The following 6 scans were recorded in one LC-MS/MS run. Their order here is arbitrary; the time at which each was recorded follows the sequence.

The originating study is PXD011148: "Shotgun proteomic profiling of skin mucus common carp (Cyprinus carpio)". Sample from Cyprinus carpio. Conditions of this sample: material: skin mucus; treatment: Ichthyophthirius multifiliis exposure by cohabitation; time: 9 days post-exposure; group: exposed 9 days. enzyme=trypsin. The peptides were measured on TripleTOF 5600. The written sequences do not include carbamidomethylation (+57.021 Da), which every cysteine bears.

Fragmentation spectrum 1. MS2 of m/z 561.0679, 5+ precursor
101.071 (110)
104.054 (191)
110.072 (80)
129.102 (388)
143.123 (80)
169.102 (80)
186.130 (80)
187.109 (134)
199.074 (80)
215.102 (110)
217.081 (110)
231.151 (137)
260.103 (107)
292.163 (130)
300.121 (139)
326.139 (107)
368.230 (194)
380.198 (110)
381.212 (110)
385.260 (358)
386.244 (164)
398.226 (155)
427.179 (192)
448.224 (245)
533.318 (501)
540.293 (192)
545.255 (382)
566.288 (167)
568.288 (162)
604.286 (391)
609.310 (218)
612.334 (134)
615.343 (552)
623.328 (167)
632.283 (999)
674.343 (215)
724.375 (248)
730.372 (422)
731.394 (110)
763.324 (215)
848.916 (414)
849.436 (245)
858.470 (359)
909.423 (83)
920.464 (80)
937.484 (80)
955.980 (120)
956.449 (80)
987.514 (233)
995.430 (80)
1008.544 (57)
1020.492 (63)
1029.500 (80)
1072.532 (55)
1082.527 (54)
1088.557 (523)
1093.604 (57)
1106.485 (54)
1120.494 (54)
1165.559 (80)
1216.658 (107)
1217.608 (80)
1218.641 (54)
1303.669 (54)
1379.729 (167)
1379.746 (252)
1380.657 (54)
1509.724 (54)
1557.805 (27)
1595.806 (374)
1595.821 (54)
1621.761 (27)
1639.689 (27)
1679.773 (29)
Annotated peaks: 385.260 y3 +PIR | 615.343 y5 +TE | 730.372 y6 +D | 858.470 y7 +K | 987.514 y8 +E | 1088.557 y9 +T | 1216.658 y10 +K | 1379.729 y11 +Y | 1595.806 y13 +SE | 848.916 y14++ +T | 566.288 y14+++ | 955.980 y16++ +DV | 545.255 b5 | 632.283 b6 +S | 763.324 b7 +M | 368.230 y3-NH3 | 380.198 b4-H2O | 568.288 b6-CH4SO | 604.286 a6 | 187.109 int(DV-CO) | 199.074 int(SE-H2O) | 215.102 int(DV) | 217.081 int(SE) | 101.071 immonium Q | 104.054 immonium M
Assignment: RPGSM[+15.9949]SMQDVTSEYKTEKDTEPIR (very strong)
Retention time: 27.2 min

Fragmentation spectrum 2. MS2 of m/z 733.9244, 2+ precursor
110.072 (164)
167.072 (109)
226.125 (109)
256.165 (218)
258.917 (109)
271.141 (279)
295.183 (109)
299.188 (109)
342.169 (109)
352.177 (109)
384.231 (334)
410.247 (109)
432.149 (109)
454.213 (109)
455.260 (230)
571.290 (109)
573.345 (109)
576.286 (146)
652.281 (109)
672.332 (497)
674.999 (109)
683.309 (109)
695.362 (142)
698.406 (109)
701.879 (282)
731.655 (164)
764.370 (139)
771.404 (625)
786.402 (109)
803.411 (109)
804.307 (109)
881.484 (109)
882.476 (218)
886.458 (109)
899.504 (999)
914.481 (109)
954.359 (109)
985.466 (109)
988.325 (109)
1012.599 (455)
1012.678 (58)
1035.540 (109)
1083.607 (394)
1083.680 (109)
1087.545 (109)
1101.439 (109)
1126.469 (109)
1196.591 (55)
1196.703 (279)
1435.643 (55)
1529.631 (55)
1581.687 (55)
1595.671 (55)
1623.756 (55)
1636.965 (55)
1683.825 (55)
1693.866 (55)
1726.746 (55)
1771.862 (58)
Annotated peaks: 571.290 y5 | 672.332 y6 +T | 771.404 y7 +V | 899.504 y8 +K | 1012.599 y9 +I | 1083.607 y10 +A | 1196.703 y11 +L | 698.406 y13++ +AQ | 271.141 b3 +AAQ | 384.231 b4 +L | 455.260 b5 +A | 881.484 y8-H2O | 882.476 y8-NH3
Assignment: AAQLAIKVTNPNAR (very strong)
Retention time: 23.4 min

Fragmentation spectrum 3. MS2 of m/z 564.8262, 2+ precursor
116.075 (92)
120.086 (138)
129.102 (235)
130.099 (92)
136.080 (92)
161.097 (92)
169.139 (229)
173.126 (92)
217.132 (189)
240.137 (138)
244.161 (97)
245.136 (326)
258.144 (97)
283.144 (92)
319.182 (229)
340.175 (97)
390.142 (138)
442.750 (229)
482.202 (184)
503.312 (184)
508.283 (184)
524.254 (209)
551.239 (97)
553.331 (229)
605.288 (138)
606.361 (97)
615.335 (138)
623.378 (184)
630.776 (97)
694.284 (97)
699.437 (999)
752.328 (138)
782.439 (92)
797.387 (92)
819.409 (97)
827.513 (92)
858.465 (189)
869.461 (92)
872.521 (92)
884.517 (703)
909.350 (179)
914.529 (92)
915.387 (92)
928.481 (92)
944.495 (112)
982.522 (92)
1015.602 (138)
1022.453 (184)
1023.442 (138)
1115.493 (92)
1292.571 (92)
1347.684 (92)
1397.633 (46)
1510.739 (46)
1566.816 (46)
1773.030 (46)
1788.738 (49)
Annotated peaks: 503.312 y4 | 699.437 y6 +PV | 827.513 y7 +Q | 884.517 y8 +G | 508.283 y9++ +M | 245.136 b2 +LM | 982.522 b9 | 129.102 y1-H2O | 553.331 int(PVKLD)
Assignment: LMGQPVKLDK (very strong)
Retention time: 20.2 min

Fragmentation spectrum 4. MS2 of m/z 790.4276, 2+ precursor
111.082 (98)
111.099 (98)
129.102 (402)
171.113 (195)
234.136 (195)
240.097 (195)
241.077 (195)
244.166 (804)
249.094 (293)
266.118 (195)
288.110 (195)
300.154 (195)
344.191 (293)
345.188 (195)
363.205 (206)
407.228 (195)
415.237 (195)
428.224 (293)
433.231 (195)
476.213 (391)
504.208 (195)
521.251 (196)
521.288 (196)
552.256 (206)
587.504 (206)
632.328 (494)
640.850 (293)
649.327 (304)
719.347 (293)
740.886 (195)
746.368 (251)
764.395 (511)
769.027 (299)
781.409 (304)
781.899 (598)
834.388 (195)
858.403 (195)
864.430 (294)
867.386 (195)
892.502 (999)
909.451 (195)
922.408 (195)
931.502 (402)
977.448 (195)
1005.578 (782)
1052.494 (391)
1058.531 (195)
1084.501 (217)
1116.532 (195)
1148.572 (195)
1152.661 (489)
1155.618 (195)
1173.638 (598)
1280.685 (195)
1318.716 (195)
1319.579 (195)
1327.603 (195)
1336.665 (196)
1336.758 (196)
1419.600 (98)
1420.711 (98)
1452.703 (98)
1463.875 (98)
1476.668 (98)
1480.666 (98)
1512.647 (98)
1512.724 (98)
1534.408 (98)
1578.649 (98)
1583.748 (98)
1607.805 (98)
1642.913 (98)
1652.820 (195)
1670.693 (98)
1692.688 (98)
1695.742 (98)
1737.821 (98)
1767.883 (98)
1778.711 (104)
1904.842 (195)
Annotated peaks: 244.166 y2 +PK | 407.228 y3 +Y | 764.395 y6 +DKN | 892.502 y7 +K | 1005.578 y8 +I | 1152.661 y9 +F | 1280.685 y10 +Q | 640.850 y10++ | 740.886 y12++ +AE | 171.113 b2 +VA | 300.154 b3 +E | 931.502 b8 | 1173.638 b10 +KN | 1336.665 b11 +Y | 129.102 y1-H2O | 632.328 y5-NH3 | 521.288 b9-H2O++ | 1155.618 b10-H2O | 781.409 precursor-H2O++ | 781.899 precursor-NH3++ | 476.213 int(AEQF)
Assignment: VAEQFIKDKNYPK (very strong)
Retention time: 18.9 min

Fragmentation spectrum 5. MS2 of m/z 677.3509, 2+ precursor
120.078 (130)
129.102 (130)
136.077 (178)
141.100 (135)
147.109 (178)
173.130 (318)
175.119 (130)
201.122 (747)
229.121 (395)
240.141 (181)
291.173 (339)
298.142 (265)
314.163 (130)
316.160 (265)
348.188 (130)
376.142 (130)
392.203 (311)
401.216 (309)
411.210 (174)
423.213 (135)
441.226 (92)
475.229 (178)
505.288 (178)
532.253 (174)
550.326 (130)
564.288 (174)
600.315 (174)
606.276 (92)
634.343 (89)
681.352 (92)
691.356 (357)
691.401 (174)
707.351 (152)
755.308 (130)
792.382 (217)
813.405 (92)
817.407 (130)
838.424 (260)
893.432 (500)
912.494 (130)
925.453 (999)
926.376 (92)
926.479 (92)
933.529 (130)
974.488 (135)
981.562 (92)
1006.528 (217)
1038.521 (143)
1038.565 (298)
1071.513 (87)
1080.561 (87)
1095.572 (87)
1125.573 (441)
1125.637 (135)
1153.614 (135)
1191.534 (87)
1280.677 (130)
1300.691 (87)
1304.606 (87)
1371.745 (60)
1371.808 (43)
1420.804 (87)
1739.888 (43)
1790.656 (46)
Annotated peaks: 147.109 y1 +K | 505.288 y5 | 634.343 y6 +E | 691.356 y7 +G | 838.424 y8 +F | 925.453 y9 +S | 1038.565 y10 +L | 1125.573 y11 +S | 229.121 b2 +DL | 129.102 y1-H2O | 411.210 y8-NH3++ | 298.142 b3-H2O | 201.122 a2 | 348.188 int(LSF) | 120.078 immonium F
Assignment: DLSLSFGELTSGK (very strong)
Retention time: 72.2 min

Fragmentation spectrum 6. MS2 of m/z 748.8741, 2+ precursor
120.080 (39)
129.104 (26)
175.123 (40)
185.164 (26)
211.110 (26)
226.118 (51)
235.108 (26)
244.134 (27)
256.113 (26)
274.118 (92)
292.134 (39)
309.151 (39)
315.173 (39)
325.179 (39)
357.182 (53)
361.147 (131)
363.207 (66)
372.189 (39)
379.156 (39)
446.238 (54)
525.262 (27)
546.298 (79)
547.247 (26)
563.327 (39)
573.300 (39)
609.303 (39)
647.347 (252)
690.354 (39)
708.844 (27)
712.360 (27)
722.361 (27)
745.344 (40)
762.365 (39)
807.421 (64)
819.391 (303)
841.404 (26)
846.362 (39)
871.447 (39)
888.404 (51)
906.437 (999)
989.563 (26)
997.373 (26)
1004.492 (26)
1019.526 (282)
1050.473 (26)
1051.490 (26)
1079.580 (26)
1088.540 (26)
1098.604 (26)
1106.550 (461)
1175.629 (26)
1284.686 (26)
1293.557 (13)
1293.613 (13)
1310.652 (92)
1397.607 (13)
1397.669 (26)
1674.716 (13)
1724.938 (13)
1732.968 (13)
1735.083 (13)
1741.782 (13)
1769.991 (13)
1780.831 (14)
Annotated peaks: 546.298 y6 | 647.347 y7 +T | 762.365 y8 +D | 819.391 y9 +G | 906.437 y10 +S | 1019.526 y11 +I | 1106.550 y12 +S | 1310.652 y14 +GF | 1397.669 y15 +S | 745.344 y8-NH3 | 888.404 y10-H2O | 1088.540 y12-H2O | 1293.613 y14-NH3 | 226.118 b3-H2O | 573.300 b6-H2O | 235.108 int(FS) | 120.080 immonium F
Assignment: VSGFSISGDTGGSIGR (very strong)
Retention time: 41.1 min